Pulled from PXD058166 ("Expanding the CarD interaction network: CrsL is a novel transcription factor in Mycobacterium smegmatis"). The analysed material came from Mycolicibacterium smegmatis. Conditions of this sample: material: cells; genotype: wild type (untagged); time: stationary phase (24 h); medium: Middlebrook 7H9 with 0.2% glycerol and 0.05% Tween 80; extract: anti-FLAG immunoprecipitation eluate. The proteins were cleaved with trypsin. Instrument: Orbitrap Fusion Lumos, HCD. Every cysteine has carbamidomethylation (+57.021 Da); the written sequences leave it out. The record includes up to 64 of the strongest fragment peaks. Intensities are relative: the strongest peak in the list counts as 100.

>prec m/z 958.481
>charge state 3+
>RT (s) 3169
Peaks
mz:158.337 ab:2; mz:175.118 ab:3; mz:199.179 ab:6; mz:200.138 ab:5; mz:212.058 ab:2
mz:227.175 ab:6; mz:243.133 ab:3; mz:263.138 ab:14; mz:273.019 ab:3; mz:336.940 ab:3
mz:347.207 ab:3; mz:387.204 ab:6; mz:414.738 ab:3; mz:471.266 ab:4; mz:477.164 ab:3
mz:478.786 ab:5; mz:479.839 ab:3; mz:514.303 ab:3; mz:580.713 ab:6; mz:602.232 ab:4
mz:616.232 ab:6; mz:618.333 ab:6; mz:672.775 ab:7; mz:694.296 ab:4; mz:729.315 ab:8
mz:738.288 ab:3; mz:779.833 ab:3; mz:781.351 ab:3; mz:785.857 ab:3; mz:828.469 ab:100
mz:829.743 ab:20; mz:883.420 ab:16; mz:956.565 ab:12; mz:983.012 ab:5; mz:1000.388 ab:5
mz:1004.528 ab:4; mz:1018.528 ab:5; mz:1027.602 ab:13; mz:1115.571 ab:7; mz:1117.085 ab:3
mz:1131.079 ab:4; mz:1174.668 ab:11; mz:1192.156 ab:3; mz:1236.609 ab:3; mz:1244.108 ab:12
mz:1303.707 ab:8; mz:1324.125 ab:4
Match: ILCPCHQSQFDALEFAKPIFGPAAR
Match probability: 99%
Other contenders: none
Formula: C130H197N35O35S2
Matched intensity: 71%
Backbone bonds with an ion: 14 of 24
Observed mass: 2872.421 Da
Order taken from the database: P4-C5, S8-A12, P18-I19, G21-A24
Fragment assignments: 175.118: y1+ +R; 471.266: y5+; 618.333: y6+ +F; 828.469: y8+ +PI; 414.738: y8++; 956.565: y9+ +K; 478.786: y9++; 1027.602: y10+ +A; 514.303: y10++; 1174.668: y11+ +F; 1303.707: y12+ +E; 983.012: y18++; 1115.571: y20++ +HQ; 1244.108: y22++ +PC; 829.743: y22+++; 1324.125: y23++ +C; 227.175: b2+ +IL; 387.204: b3+ +C; 781.351: b6+ +PCH; 729.315: b12++; 785.857: b13++ +L; 199.179: a2+; 200.138: internal AK; 243.133: internal LE; 347.207: internal FAK